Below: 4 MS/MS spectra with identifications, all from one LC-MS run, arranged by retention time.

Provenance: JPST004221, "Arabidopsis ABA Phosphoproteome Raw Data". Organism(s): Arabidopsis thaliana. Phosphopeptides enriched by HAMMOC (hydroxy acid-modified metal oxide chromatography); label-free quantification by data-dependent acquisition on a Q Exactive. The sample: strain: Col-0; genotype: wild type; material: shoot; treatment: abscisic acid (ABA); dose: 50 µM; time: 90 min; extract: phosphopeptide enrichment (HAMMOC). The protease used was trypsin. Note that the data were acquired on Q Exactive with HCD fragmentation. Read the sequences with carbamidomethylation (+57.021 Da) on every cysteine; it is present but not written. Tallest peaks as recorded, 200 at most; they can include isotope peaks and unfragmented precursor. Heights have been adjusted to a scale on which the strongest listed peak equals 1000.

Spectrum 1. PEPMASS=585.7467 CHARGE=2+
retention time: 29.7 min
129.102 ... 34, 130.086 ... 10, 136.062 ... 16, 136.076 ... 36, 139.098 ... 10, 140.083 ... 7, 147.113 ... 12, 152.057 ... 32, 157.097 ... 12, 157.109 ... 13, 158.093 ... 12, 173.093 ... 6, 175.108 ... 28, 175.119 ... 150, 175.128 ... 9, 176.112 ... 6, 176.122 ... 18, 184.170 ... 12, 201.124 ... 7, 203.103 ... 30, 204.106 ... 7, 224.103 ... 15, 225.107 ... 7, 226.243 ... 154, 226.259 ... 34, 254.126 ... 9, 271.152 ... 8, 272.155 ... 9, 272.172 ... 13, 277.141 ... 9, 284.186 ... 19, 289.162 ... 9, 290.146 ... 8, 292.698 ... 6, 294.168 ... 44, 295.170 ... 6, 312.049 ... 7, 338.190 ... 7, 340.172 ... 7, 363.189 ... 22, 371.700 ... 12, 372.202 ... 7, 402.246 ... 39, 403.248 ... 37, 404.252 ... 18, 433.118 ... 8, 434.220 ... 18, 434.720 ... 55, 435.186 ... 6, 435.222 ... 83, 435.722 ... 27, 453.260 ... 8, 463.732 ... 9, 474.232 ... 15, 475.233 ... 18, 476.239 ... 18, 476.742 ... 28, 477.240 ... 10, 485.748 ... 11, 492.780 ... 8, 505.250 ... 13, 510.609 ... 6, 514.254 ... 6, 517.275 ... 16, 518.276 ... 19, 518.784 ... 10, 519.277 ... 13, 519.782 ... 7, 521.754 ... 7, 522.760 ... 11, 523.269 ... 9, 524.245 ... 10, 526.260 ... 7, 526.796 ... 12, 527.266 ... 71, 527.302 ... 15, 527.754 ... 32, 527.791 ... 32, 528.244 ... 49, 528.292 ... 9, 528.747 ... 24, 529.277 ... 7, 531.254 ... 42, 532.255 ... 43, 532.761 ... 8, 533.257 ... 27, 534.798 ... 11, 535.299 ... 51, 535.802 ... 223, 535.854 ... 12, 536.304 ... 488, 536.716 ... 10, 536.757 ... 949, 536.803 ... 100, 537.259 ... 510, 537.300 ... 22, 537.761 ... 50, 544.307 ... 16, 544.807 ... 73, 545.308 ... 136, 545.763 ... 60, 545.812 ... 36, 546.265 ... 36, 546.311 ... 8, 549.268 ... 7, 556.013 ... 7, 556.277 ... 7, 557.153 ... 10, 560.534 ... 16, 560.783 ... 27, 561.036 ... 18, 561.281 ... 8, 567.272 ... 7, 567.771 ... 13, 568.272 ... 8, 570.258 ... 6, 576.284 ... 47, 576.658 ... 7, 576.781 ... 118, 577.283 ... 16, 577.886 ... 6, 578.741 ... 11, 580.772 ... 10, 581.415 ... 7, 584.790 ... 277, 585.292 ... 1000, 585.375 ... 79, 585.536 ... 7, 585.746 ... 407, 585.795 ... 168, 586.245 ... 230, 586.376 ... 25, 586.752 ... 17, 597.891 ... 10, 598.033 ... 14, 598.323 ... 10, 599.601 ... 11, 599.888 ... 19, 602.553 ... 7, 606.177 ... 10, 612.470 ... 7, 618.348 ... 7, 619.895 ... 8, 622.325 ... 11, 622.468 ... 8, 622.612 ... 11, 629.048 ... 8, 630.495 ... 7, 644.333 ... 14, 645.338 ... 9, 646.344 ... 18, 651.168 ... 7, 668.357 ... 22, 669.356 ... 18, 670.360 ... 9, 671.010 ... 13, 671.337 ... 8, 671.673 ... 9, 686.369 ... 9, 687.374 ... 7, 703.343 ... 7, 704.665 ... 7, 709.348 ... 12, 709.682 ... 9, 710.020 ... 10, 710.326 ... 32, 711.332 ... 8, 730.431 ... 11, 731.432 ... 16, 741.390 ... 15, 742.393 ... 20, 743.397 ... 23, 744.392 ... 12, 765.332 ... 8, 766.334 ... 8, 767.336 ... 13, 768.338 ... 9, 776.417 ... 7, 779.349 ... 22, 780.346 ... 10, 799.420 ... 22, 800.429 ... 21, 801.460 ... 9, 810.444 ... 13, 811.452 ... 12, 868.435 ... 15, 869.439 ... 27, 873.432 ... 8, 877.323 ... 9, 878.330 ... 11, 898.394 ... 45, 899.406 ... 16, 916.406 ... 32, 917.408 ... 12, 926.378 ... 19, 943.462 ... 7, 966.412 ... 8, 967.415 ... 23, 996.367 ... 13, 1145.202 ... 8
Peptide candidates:
1) RHS(ph)WSFDR | almost certain, 99%
Calculated monoisotopic mass: 1169.4768 Da | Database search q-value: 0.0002 | Measured neutral mass: 1169.479 Da
Fragment matches:
157.109 y1-H2O
158.093 y1-NH3
175.119 y1
176.122 y1 13C
277.141 b2-NH3
290.146 y2
294.168 b2
295.170 b2 13C
363.189 b3-H3PO4
524.245 y4
536.757 p-H3PO4++
537.259 p-H3PO4++ 13C
537.761 p-H3PO4++ 13C2
549.268 b4-H3PO4
585.746 p++
586.245 p++ 13C
710.326 y5
711.332 y5 13C
779.349 y6-H3PO4
780.346 y6-H3PO4 13C
877.323 y6
898.394 b7-H3PO4
916.406 y7-H3PO4
917.408 y7-H3PO4 13C
996.367 b7

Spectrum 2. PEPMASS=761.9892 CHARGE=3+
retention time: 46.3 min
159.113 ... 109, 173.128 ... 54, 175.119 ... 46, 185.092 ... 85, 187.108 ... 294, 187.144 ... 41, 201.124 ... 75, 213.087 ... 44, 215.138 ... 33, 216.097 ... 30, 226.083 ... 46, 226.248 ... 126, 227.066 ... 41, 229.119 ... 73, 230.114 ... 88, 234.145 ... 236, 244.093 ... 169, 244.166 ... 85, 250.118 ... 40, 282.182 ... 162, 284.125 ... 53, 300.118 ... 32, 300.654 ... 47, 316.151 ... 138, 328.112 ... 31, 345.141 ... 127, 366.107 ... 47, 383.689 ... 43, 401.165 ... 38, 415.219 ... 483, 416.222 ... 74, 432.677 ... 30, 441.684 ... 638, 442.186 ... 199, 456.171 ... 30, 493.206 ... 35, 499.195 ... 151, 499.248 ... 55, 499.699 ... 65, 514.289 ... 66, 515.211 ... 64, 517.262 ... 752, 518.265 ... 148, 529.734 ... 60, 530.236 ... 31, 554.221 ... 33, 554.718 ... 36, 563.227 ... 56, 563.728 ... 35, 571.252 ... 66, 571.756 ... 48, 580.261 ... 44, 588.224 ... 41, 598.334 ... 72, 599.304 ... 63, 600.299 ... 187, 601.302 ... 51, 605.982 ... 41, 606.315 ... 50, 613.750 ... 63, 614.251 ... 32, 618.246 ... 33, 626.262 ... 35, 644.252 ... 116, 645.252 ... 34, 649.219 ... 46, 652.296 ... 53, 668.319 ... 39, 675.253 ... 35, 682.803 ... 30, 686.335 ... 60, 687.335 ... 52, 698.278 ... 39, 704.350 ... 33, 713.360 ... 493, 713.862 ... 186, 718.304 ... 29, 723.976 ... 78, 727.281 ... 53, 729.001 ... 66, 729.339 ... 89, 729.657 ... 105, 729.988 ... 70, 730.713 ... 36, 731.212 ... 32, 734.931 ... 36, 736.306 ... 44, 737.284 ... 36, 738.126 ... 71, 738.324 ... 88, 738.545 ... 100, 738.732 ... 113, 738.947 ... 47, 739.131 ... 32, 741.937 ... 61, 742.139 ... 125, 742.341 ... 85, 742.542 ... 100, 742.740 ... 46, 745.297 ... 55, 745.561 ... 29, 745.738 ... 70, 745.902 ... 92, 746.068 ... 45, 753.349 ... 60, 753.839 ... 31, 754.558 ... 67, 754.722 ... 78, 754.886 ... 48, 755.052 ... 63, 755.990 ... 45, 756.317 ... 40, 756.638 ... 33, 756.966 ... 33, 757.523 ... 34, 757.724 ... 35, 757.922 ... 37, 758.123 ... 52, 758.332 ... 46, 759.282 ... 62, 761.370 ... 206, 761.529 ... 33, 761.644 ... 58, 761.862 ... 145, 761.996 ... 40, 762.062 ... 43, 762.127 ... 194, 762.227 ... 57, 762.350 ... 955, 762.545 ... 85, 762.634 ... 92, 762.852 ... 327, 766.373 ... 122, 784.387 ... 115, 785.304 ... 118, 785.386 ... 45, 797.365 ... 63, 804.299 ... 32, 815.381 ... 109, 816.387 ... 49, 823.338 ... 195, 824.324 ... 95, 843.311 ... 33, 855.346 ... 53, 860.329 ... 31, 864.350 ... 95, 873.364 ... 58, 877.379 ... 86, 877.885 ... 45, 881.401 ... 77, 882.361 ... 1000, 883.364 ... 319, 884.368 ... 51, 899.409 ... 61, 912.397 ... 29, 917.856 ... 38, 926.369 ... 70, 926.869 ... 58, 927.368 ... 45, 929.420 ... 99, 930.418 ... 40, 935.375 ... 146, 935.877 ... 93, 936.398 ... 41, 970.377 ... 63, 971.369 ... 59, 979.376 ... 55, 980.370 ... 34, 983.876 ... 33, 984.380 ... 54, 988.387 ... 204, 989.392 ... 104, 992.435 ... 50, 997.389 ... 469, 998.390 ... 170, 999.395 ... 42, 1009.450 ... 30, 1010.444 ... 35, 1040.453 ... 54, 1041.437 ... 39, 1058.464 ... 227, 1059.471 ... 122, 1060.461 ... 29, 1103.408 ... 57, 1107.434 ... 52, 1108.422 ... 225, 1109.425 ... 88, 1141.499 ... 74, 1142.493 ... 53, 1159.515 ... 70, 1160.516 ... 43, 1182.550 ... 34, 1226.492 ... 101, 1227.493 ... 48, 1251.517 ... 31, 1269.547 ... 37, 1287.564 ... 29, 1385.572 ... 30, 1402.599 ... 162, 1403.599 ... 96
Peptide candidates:
1) VSIDPSSENETQDPST(ph)PGESK | almost certain, 98%
Calculated monoisotopic mass: 2282.9428 Da | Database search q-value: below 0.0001 | Organism: Arabidopsis thaliana | Measured neutral mass: 2282.946 Da
Fragment matches:
159.113 a2
173.128 SI-CO internal
185.092 PS internal
187.108 b2
201.124 SI internal
213.087 DP internal
216.097 EN-CO internal
226.083 EN-H2O internal
229.119 ID internal
230.114 TQ internal
234.145 y2
244.093 EN internal
282.182 b3-H2O
284.125 PGE internal
300.118 DPS internal
300.654 y6-H3PO4++
316.151 SID internal
345.141 NET internal
366.107 PST(ph) internal
401.165 PSSE internal
415.219 b4
416.222 b4 13C
432.677 y8-H2O++
441.684 y8++
442.186 y8++ 13C
499.195 y9++
499.248 y5-H2O
499.699 y9++ 13C
515.211 PSSEN internal
517.262 y5
518.265 y5 13C
554.221 y10-H2O++
554.718 y10-NH3++
563.227 y10++
563.728 y10++ 13C
599.304 b6
600.299 y6-H3PO4
601.302 y6-H3PO4 13C
613.750 y11++
614.251 y11++ 13C
644.252 PSSENE internal
645.252 PSSENE internal 13C
649.219 PST(ph)PGE internal
668.319 b7-H2O
686.335 b7
687.335 b7 13C
698.278 y6
755.990 p-H2O+++
784.387 y8-H3PO4
785.304 y7
785.386 y8-H3PO4 13C
797.365 b8-H2O
815.381 b8
816.387 b8 13C
864.350 y8-H2O
882.361 y8
883.364 y8 13C
884.368 y8 13C2
899.409 y9-H3PO4
912.397 b9-NH3
926.369 y17-H2O++
926.869 y17-H2O++ 13C
927.368 y17-H2O++ 13C2
929.420 b9
930.418 b9 13C
935.375 y17++
935.877 y17++ 13C
979.376 y9-H2O
983.876 y18-H2O++
984.380 y18-NH3++
997.389 y9
998.390 y9 13C
999.395 y9 13C2
1040.453 b10-H2O
1041.437 b10-NH3
1058.464 b10
1059.471 b10 13C
1107.434 y10-H2O
1108.422 y10-NH3
1109.425 y10-NH3 13C
1141.499 b11-H2O
1142.493 b11-H2O 13C
1159.515 b11
1160.516 b11 13C
1226.492 y11
1227.493 y11 13C
1287.564 b12
1385.572 b13-NH3
1402.599 b13
1403.599 b13 13C

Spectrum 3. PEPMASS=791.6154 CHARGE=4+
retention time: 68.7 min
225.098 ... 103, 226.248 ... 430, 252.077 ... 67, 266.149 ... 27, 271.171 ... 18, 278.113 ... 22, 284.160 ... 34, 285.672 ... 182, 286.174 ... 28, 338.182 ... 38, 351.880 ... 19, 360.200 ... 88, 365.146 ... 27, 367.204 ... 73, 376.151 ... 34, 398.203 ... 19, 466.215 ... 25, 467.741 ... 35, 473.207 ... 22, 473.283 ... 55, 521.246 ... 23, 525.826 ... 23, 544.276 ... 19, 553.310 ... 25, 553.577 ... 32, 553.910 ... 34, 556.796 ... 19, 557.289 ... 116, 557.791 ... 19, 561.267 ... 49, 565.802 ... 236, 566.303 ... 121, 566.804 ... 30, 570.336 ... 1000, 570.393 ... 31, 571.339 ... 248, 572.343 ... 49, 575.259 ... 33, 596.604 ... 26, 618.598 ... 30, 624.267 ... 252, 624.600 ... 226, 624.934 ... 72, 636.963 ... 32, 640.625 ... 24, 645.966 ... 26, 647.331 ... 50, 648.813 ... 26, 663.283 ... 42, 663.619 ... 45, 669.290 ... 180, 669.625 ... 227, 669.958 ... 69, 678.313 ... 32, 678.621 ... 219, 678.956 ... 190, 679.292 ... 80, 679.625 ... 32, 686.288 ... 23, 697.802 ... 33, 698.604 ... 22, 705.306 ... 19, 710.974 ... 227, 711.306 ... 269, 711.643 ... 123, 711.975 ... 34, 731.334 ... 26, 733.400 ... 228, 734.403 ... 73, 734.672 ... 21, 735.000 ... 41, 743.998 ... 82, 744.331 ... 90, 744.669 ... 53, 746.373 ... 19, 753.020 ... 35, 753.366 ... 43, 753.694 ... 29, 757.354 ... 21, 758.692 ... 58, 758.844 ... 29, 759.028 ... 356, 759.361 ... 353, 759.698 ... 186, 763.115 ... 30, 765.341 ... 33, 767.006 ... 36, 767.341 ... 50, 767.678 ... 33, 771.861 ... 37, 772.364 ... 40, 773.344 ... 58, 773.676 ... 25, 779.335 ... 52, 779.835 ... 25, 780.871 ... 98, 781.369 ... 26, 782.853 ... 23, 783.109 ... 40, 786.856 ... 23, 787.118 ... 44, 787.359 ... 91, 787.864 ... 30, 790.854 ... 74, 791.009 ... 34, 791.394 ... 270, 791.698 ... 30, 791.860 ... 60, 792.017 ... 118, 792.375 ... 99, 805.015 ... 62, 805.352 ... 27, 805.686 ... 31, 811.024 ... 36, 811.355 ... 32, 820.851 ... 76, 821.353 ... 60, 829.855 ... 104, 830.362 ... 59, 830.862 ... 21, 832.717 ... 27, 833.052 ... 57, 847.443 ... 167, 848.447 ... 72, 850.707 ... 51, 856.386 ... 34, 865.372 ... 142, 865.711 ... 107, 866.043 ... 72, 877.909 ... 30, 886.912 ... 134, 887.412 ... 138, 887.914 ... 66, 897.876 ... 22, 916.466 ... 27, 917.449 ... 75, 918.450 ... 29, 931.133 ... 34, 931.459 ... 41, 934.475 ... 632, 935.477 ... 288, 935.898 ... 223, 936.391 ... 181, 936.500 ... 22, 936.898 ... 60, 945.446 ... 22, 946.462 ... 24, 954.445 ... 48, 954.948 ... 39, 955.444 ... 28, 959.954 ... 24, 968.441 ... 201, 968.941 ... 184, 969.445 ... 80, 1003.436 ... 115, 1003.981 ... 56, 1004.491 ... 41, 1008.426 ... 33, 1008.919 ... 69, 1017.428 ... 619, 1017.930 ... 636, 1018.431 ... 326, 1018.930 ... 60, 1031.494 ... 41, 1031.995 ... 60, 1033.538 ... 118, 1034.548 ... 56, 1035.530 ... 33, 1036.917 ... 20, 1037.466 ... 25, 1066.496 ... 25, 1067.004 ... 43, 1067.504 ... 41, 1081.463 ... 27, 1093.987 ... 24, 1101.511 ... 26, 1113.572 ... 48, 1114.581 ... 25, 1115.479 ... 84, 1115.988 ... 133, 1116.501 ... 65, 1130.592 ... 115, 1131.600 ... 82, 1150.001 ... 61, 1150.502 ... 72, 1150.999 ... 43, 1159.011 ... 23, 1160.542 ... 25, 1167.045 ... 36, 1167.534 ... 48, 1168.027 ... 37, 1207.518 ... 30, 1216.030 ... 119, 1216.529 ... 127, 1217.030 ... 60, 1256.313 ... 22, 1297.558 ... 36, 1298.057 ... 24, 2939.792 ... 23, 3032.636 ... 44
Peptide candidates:
1) SHIS(ph)NVGRPNDHYTPDYPVSNYPLGQR | almost certain, 99%
Calculated monoisotopic mass: 3162.4309 Da | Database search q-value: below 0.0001 | Measured neutral mass: 3162.432 Da
Fragment matches:
225.098 b2
266.149 PVS-H2O internal
278.113 NY internal
284.160 PVS internal
285.672 y5++
286.174 y5++ 13C
338.182 b3
360.200 y3
365.146 SNY internal
367.204 y6++
376.151 PDY internal
398.203 PVSN internal
466.215 b8++
467.741 y8++
473.207 PDYP internal
473.283 y4
521.246 b5-H3PO4
553.310 y5-NH3
553.577 b14+++
553.910 b14+++ 13C
556.796 y10-H2O++
557.289 y10-NH3++
557.791 y10-NH3++ 13C
561.267 PVSNY internal
565.802 y10++
566.303 y10++ 13C
566.804 y10++ 13C2
570.336 y5
571.339 y5 13C
572.343 y5 13C2
624.267 b16+++
624.600 b16+++ 13C
624.934 b16+++ 13C2
647.331 y11++
648.813 b12-H3PO4++
678.621 b17+++
678.956 b17+++ 13C
679.292 b17+++ 13C2
679.625 b17+++ 13C3
697.802 b12++
710.974 b18+++
711.306 b18+++ 13C
711.643 b18+++ 13C2
711.975 b18+++ 13C3
733.400 y6
734.403 y6 13C
743.998 b19+++
744.331 b19+++ 13C
744.669 b19+++ 13C2
779.335 b13++
779.835 b13++ 13C
780.871 b14-H3PO4++
781.369 b14-H3PO4++ 13C
787.118 p-H2O++++
787.359 p-NH3++++
811.024 b21+++
811.355 b21+++ 13C
820.851 b14-H2O++
821.353 b14-H2O++ 13C
829.855 b14++
830.362 b14++ 13C
830.862 b14++ 13C2
847.443 y7
848.447 y7 13C
865.372 b22+++
865.711 b22+++ 13C
866.043 b22+++ 13C2
886.912 b16-H3PO4++
887.412 b16-H3PO4++ 13C
887.914 b16-H3PO4++ 13C2
916.466 y8-H2O
917.449 y8-NH3
918.450 y8-NH3 13C
934.475 y8
935.477 y8 13C
935.898 b16++
945.446 y16-NH3++
968.441 b17-H3PO4++
968.941 b17-H3PO4++ 13C
969.445 b17-H3PO4++ 13C2
1008.426 b17-H2O++
1008.919 b17-NH3++
1017.428 b17++
1017.930 b17++ 13C
1018.431 b17++ 13C2
1018.930 b17++ 13C3
1033.538 y9
1034.548 y9 13C
1066.496 b19-H3PO4++
1067.004 b19-H3PO4++ 13C
1067.504 b19-H3PO4++ 13C2
1113.572 y10-NH3
1114.581 y10-NH3 13C
1130.592 y10
1131.600 y10 13C
1150.001 b20-H2O++
1150.502 b20-H2O++ 13C
1150.999 b20-H2O++ 13C2
1159.011 b20++
1167.045 b21-H3PO4++
1207.518 b21-NH3++
1216.030 b21++
1216.529 b21++ 13C
1217.030 b21++ 13C2
1297.558 b22++
1298.057 b22++ 13C

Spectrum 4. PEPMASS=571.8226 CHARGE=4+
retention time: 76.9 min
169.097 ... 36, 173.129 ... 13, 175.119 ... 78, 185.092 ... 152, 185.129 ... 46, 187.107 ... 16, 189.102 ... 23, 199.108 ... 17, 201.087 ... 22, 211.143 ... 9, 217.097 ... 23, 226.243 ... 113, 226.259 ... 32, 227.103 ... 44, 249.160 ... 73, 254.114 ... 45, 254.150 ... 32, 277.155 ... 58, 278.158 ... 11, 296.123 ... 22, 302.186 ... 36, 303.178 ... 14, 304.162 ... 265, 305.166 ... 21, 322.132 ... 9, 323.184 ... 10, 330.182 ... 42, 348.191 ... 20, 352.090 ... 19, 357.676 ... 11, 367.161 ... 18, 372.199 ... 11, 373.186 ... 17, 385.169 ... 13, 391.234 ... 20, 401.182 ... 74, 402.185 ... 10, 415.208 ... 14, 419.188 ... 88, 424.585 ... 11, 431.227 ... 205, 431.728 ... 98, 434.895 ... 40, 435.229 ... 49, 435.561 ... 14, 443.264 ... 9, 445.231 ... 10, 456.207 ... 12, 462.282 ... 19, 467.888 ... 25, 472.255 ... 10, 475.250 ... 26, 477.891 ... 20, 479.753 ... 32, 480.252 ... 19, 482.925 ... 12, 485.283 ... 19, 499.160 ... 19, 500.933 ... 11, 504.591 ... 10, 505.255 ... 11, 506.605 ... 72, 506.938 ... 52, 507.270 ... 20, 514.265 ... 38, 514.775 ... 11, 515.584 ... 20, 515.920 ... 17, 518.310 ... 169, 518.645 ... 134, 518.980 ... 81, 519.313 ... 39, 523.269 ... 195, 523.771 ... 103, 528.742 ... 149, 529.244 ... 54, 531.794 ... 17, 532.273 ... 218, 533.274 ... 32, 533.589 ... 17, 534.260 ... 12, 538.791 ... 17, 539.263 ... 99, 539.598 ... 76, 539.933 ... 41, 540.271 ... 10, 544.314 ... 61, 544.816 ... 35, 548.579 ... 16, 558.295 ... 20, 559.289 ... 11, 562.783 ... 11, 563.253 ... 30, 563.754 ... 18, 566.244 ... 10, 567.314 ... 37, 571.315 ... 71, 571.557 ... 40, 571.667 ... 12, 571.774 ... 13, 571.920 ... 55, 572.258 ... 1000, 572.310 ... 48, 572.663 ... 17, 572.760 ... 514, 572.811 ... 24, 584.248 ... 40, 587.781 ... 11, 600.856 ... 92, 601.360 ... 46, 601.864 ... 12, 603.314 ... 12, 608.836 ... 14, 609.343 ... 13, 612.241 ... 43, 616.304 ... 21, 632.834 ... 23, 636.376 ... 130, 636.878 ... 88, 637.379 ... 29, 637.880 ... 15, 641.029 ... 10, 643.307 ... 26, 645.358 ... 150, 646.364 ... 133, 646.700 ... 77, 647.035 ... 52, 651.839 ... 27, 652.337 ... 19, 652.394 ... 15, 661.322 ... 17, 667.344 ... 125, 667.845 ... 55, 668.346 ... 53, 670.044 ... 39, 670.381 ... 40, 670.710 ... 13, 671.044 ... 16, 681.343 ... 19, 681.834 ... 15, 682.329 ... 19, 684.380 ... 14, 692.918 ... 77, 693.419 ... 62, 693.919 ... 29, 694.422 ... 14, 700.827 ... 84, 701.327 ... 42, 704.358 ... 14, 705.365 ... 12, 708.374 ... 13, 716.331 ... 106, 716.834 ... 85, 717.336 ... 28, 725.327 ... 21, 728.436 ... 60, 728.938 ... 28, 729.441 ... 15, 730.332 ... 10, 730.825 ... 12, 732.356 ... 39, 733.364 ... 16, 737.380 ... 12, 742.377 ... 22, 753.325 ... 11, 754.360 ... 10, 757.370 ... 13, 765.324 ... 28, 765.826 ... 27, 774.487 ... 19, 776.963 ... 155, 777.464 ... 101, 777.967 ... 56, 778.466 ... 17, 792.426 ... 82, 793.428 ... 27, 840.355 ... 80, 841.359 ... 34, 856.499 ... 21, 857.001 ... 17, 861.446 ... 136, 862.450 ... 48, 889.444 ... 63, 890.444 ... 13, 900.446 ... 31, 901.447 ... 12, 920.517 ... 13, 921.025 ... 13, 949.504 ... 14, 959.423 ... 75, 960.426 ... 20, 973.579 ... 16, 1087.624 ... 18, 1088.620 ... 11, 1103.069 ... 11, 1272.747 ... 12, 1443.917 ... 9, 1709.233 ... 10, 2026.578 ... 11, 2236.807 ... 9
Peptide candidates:
1) LYAPESAPALALNAQIEKTKR | almost certain, 99%
Calculated monoisotopic mass: 2283.2587 Da | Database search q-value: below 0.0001 | Measured neutral mass: 2283.261 Da
Fragment matches:
175.119 y1
249.160 a2
277.155 b2
278.158 b2 13C
330.182 b3-H2O
348.191 b3
385.169 APES internal
424.585 y11+++
443.264 y7-NH3++
462.282 y12+++
518.310 y14+++
518.645 y14+++ 13C
518.980 y14+++ 13C2
519.313 y14+++ 13C3
544.314 y9++
544.816 y9++ 13C
567.314 p-H2O++++
600.856 y10++
601.360 y10++ 13C
601.864 y10++ 13C2
636.376 y11++
636.878 y11++ 13C
637.379 y11++ 13C2
637.880 y11++ 13C3
643.307 b6-H2O
661.322 b6
670.044 y19+++
670.381 y19+++ 13C
670.710 y19+++ 13C2
671.044 y19+++ 13C3
692.918 y12++
693.419 y12++ 13C
693.919 y12++ 13C2
694.422 y12++ 13C3
704.358 a7
705.365 a7 13C
728.436 y13++
728.938 y13++ 13C
729.441 y13++ 13C2
732.356 b7
733.364 b7 13C
774.487 y6
776.963 y14++
777.464 y14++ 13C
777.967 y14++ 13C2
778.466 y14++ 13C3
900.446 b9
901.447 b9 13C
920.517 y17++
921.025 y17++ 13C
973.579 y8
1087.624 y9
1088.620 y9 13C